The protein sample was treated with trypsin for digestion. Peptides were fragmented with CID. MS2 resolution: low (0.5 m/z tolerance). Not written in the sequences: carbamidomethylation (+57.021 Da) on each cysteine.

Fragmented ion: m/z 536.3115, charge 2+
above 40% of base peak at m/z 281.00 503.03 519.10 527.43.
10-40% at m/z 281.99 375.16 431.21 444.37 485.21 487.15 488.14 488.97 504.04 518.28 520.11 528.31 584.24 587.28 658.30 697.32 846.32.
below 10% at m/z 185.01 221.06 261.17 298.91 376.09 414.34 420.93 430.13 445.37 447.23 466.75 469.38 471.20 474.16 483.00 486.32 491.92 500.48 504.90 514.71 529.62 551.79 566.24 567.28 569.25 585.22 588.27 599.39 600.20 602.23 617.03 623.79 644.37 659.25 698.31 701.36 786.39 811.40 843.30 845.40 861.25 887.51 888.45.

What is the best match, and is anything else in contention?
AITQAVLNNK, probability 99%

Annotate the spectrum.
185.01 -> b_2, 261.17 -> y_2, 375.16 -> y_3, 376.09 -> y_3 13C, 444.37 -> y_8++, 471.20 -> y_4-NH3, 485.21 -> b_5, 486.32 -> b_5 13C, 488.14 -> y_4, 527.43 -> precursor-H2O++, 566.24 -> b_6-H2O, 569.25 -> y_5-H2O, 584.24 -> b_6, 585.22 -> b_6 13C, 587.28 -> y_5, 588.27 -> y_5 13C, 658.30 -> y_6, 659.25 -> y_6 13C, 697.32 -> b_7, 786.39 -> y_7, 811.40 -> b_8, 887.51 -> y_8, 888.45 -> y_8 13C

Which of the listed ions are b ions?
b2, b5, b6, b7 and b8.